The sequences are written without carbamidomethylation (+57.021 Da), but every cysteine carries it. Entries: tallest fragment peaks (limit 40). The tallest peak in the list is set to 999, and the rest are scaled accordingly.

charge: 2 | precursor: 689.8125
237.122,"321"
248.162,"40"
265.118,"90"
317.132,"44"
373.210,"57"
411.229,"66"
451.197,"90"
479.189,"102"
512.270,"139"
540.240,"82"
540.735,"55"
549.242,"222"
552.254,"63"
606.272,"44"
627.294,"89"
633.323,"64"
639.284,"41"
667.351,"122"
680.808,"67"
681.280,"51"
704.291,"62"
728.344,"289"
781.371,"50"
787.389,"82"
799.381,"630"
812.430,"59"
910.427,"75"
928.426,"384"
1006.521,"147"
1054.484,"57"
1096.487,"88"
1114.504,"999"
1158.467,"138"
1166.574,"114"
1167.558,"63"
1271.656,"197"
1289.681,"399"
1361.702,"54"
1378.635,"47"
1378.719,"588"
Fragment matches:
  248.162 y2+
  512.270 y4+
  627.294 y5+
  728.344 y6+
  799.381 y7+
  928.426 y8+
  1114.504 y9+
  639.284 y10++
  265.118 b2+
  451.197 b3+
  781.371 y7-H2O+
  1096.487 y9-H2O+
  549.242 y9-NH3++
  237.122 a2+
  680.808 prec-H2O++
  479.189 int YWE
Likeliest peptide: TYWEATDTYTK (prob. 0.99)
Chemical formula: C63H87N13O22
Precursor error: +1.1 ppm
Explained intensity: 57%
Backbone bonds with an ion: 8 of 10
From protein: Aminoacyl peptidase (CCNA_02753, A0A0H3C9W9)
Protein positions: 721-731
Taxon: Caulobacter vibrioides

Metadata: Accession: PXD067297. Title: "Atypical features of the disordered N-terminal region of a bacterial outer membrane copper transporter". The specimen is from Caulobacter vibrioides NA1000. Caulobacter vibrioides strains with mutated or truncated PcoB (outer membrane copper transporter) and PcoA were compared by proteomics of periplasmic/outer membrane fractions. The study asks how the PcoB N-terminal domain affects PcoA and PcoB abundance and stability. Conditions of this sample: strain: NA1000; medium: PYE. Enzyme used for proteolysis: trypsin. Instrument for these spectra: timsTOF Pro.